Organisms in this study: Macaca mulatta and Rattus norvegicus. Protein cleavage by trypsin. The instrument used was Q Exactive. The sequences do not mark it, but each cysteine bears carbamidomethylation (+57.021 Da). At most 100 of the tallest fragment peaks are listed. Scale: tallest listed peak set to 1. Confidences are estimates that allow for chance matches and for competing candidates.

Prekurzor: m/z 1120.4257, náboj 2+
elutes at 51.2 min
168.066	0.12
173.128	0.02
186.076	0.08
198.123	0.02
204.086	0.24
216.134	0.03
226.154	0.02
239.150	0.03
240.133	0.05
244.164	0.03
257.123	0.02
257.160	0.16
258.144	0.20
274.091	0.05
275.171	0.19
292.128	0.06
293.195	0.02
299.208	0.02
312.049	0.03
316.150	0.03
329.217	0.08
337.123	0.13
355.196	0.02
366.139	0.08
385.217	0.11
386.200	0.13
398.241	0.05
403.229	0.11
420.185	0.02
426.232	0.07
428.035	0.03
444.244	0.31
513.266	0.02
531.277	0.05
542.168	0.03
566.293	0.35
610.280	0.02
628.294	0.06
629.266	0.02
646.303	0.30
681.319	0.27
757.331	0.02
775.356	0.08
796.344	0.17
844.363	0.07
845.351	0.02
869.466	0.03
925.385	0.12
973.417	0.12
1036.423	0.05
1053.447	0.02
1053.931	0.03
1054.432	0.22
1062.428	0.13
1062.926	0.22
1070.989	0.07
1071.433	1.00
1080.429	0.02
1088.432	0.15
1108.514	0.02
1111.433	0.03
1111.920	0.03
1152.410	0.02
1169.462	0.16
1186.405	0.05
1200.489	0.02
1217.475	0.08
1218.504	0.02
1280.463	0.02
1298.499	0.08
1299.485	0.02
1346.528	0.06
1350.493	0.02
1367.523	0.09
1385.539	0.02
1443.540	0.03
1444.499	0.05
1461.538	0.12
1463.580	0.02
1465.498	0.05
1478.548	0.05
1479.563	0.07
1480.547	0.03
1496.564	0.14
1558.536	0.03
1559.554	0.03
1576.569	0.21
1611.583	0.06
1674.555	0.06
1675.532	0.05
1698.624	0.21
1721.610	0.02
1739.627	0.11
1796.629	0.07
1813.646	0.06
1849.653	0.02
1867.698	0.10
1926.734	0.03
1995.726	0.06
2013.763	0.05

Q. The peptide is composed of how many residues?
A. Its length is 18 residues.

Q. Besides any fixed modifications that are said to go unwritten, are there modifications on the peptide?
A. Yes, the peptide is modified: phosphorylation on S8.

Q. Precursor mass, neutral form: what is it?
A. A neutral mass of 2238.837 Da follows from (m/z − 1.00728) × 2.

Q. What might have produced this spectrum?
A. KSLDSDES(+79.97)EDEEDDYQQK (prob. 99%)

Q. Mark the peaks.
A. 198.123: b2-H2O, 216.134: b2, 257.123: int QQ, 257.160: y2-H2O, 258.144: y2-NH3, 275.171: y2, 292.128: int YQ, 316.150: int SLD, 329.217: b3, 385.217: y3-H2O, 386.200: y3-NH3, 403.229: y3, 420.185: int YQQ, 426.232: b4-H2O, 444.244: b4, 513.266: b5-H2O, 531.277: b5, 566.293: y4, 628.294: b6-H2O, 646.303: b6, 681.319: y5, 757.331: b7-H2O, 796.344: y6, 844.363: b8-H3PO4, 925.385: y7, 973.417: b9-H3PO4, 1036.423: y8-H2O, 1054.432: y8, 1071.433: parent-H3PO4(2+), 1088.432: b10-H3PO4, 1111.920: parent-NH3(2+), 1169.462: y9, 1186.405: b10, 1217.475: b11-H3PO4, 1298.499: y10, 1346.528: b12-H3PO4, 1367.523: y11-H3PO4, 1444.499: b12, 1461.538: b13-H3PO4, 1465.498: y11, 1496.564: y12-H3PO4, 1576.569: b14-H3PO4, 1611.583: y13-H3PO4, 1674.555: b14, 1698.624: y14-H3PO4, 1739.627: b15-H3PO4, 1813.646: y15-H3PO4, 1867.698: b16-H3PO4, 1926.734: y16-H3PO4, 2013.763: y17-H3PO4

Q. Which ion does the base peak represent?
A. The peak at m/z 1071.433 comes from parent-H3PO4(2+), that is, the whole peptide after loss of phosphoric acid.

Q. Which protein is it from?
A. PDGFA associated protein 1 (PDAP1, F7BKG0, Macaca mulatta), residues 66 to 83.

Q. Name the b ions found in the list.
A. b2, b3, b4, b5, b6, b10, b12 and b14.